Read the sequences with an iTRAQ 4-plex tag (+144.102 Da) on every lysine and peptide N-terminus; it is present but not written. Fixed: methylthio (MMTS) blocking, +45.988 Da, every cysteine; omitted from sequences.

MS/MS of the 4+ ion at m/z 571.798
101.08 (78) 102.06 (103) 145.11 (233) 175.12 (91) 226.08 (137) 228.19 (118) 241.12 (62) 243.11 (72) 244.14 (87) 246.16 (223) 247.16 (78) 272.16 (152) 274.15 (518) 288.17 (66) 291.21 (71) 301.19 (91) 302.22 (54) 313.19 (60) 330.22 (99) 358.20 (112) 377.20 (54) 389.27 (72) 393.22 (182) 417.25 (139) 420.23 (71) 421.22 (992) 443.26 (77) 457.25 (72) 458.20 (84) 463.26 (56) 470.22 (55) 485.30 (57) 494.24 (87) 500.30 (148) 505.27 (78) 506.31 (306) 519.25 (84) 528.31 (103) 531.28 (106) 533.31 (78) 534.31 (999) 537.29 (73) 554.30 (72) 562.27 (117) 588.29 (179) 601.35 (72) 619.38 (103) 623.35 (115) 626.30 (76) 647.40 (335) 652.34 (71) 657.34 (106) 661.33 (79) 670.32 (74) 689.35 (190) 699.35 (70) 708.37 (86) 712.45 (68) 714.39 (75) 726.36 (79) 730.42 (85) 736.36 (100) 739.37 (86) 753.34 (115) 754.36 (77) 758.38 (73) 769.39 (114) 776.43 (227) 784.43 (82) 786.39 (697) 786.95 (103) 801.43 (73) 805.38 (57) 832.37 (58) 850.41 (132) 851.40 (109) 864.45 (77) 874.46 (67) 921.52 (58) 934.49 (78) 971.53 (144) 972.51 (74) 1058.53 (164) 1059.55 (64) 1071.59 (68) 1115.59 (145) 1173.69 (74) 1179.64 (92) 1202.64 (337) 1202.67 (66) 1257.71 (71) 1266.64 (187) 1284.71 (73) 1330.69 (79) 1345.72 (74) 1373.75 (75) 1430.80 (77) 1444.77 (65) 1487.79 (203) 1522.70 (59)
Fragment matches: 102.06 [imm(E)] | 145.11 [tag ion] | 175.12 [y1] | 246.16 [a1] | 274.15 [b1] | 377.20 [y3] | 393.22 [a2] | 421.22 [b2] | 506.31 [a3] | 534.31 [b3] | 588.29 [y5-CH4SO] | 647.40 [b4] | 689.35 [y11-NH3++] | 753.34 [y6] | 776.43 [b5] | 786.39 [y7-CH4SO] | 832.37 [y7-H2O] | 850.41 [y7] | 1266.64 [y10]
Shortlist:
* EFILENQSGKPTM[Oxidation]QAMR [likely]
* EFILENQSGKPTMQAM[Oxidation]R [long shot]
Taxon: Acidithiobacillus ferrooxidans

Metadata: The sample derives from Acidithiobacillus ferrooxidans ATCC 53993. Sample conditions: strain: ATCC 53993; material: cells; itraq mix: control (114), adapted to 100 mM CdSO4 (115), 60 min shock in 75 mM CdSO4 (116). Digestion protease: trypsin. Tandem mass spectra were obtained on TripleTOF 5600.